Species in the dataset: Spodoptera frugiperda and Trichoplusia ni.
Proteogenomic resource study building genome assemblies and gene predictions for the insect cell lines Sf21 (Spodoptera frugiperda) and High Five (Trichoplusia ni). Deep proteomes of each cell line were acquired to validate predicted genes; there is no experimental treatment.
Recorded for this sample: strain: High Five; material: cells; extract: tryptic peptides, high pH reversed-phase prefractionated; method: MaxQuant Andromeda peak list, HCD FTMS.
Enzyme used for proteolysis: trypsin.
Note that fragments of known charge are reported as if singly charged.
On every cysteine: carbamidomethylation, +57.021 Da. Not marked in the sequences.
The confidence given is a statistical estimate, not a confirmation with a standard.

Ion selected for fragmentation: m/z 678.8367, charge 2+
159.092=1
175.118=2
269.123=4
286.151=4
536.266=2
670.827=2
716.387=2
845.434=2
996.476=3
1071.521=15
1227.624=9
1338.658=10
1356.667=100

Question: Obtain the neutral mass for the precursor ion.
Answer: Multiplying (m/z − 1.00728) by 2 gives a neutral mass of 1355.659 Da.

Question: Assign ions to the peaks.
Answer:
* 175.118 = y1
* 716.387 = y5
* 845.434 = y6
* 1071.521 = y8
* 536.266 = y8++
* 1227.624 = y9
* 286.151 = b2
* 996.476 = b8
* 269.123 = b2-NH3
* 1356.667 = prec
* 159.092 = W immonium

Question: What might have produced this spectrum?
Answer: ERPEELNQWR
Posterior probability: 0.99

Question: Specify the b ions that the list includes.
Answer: b2 and b8.